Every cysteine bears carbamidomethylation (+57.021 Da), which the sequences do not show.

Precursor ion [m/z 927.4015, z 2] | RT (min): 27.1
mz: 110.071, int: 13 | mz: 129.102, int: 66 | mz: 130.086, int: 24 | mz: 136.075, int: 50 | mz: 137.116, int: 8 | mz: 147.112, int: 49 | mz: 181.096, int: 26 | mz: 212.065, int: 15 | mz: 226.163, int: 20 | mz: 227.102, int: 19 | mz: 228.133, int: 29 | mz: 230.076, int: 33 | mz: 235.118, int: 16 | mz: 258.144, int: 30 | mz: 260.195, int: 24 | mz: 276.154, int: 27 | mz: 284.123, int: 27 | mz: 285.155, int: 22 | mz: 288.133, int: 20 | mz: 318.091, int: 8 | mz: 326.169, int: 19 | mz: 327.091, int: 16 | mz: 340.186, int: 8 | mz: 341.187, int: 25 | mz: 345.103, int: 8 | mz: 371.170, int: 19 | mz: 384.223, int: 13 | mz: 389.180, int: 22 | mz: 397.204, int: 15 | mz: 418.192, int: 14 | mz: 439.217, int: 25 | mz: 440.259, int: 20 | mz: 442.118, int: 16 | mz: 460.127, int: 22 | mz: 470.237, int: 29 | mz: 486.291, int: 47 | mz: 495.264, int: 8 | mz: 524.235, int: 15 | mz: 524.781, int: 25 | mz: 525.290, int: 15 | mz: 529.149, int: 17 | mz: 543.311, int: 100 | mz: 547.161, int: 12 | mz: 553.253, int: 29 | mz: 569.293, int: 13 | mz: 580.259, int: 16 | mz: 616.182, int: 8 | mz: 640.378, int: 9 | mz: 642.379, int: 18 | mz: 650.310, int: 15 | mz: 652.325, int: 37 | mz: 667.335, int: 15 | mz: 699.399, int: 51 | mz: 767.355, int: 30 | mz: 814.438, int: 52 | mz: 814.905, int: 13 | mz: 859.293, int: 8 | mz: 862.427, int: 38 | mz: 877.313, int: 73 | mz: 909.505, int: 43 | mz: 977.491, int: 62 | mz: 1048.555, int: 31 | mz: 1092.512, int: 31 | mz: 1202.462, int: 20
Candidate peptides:
- (+27.99)-GGSDDSSKDPIDVNYEK (65%)
- GGS(+27.99)DDSSKDPIDVNYEK (25%)
Too few site-determining ions to place the modification firmly.
Protein match: Poly [ADP-ribose] polymerase 1 (PARP1, P09874) | Protein positions: 780-796 | Organism: Homo sapiens | Measured neutral mass: 1852.788 Da
Peak annotations (top candidate): {"877.313": "b9", "129.102": "y1-H2O", "977.491": "y8", "136.075": "imm. Y", "147.112": "y1", "862.427": "y7-H2O", "652.325": "y5", "230.076": "b3", "1092.512": "y9", "258.144": "y2-H2O", "767.355": "y6", "553.253": "y4", "276.154": "y2", "439.217": "y3", "130.086": "y1-NH3", "460.127": "b5", "326.169": "DPI internal", "529.149": "b6-H2O", "327.091": "b4-H2O", "442.118": "b5-H2O", "212.065": "b3-H2O", "418.192": "DSSK internal", "547.161": "b6", "345.103": "b4", "318.091": "SDD internal", "616.182": "b7-H2O"}

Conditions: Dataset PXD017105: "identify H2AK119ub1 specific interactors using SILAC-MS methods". Organism(s): Homo sapiens. Enzyme: trypsin. Measured on Q Exactive (HCD).